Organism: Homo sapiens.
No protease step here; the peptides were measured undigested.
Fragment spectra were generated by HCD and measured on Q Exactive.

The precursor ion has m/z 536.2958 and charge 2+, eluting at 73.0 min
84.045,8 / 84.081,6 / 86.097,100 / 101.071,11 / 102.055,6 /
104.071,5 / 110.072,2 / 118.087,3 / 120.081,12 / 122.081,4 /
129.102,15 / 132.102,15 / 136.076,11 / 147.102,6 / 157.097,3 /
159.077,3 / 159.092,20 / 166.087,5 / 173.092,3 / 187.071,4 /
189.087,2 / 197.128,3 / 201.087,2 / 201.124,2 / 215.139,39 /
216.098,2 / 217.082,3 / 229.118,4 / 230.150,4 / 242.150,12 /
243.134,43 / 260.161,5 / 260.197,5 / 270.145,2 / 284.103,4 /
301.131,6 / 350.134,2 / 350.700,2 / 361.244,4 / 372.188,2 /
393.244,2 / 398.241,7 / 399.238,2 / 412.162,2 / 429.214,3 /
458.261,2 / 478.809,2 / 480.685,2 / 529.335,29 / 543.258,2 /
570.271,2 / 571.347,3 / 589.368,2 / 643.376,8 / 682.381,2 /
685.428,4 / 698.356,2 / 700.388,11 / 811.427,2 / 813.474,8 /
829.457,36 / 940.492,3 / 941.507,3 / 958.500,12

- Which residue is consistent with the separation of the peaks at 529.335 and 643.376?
  Here the gap is 114.041, a match for asparagine (N) with its residue mass of 114.043.

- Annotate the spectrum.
  L/I immonium	86.10
b2	243.13
a2	215.14
y7	829.46
y5	529.34
W immonium	159.09
y1	132.10
y8	958.50
y6	643.38
E-H2O immonium	84.05
int(PATK)	398.24
E immonium	102.06
K-NH3 immonium	84.08
int(WN)	301.13
y2	260.20
int(TK)	230.15
y3	361.24
b8	940.49
b3	429.21
int(AT)	173.09
int(PAT)	270.15
b4	543.26

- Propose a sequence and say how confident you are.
  1. IEWNPATKL: almost certain